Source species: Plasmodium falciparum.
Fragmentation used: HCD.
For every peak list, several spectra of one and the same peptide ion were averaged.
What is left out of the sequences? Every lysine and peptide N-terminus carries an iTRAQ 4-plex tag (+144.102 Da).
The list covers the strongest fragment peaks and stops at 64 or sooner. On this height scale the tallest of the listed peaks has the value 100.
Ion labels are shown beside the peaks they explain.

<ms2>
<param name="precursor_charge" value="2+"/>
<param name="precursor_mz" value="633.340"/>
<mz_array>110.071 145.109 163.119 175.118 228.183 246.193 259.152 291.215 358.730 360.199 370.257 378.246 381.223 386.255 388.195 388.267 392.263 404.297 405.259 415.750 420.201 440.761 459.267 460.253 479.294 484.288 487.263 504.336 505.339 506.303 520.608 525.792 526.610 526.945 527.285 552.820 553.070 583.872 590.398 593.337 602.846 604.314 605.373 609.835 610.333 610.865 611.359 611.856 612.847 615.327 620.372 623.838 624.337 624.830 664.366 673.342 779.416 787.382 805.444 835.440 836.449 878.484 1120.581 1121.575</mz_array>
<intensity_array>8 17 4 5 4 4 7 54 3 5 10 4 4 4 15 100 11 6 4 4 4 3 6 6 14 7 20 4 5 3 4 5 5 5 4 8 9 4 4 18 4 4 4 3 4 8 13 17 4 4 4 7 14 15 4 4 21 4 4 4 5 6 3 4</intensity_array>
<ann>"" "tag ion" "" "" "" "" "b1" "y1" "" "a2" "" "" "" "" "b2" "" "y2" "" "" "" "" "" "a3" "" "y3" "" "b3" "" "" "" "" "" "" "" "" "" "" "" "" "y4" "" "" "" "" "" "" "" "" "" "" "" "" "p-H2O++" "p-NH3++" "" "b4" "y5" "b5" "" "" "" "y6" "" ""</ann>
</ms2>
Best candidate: NEVWNSTK, confident
Modified residues: only the fixed ones | Chemical formula: C50[13C]6H88N14[15N]2O17 | Monoisotopic mass: 1264.6655 Da | Intensity explained: 40% | Stretches of unproven order: none